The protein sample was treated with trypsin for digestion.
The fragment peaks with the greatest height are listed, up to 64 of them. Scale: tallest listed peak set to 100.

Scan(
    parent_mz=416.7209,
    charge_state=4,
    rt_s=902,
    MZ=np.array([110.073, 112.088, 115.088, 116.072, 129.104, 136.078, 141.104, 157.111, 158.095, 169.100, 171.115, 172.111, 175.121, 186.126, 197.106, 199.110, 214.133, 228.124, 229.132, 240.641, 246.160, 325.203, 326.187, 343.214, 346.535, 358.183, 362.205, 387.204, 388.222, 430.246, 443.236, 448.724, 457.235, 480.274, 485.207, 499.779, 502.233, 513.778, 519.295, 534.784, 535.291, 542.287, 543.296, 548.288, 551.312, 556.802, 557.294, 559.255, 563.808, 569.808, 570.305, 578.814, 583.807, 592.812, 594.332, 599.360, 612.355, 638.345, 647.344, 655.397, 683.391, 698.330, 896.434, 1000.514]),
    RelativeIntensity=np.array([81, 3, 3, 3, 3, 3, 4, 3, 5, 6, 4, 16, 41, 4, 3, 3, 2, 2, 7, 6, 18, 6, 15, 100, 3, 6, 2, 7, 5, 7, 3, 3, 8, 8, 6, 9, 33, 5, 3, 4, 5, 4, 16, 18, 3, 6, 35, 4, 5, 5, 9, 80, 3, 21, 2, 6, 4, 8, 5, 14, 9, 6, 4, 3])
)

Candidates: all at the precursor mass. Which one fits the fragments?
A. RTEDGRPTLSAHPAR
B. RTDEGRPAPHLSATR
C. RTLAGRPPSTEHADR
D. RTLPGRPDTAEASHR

RTEDGRPTLSAHPAR, labeled A.

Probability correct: 99%
Matched peaks: y1 (175.121), y2 (246.160), y3 (343.214), y3^2 (172.111), y4 (480.274), y4^2 (240.641), y5 (551.312), y6 (638.345), y11^3 (388.222), b3 (387.204), b4 (502.233), b5 (559.255), b6^2 (358.183), b8^2 (457.235), b9^2 (513.778), b10^2 (557.294), b11^2 (592.812), y1-H2O (157.111), y1-NH3 (158.095), y2-NH3 (229.132), y3-H2O (325.203), y3-NH3 (326.187), b4-NH3 (485.207), b6-NH3 (698.330), b8-NH3 (896.434), b8-NH3^2 (448.724), b10-H2O^2 (548.288), b11-H2O^2 (583.807), PA-CO internal (141.104), PA internal (169.100), PT-CO internal (171.115), PT internal (199.110), GR internal (214.133), immonium H (110.073), immonium R-NH3 (112.088)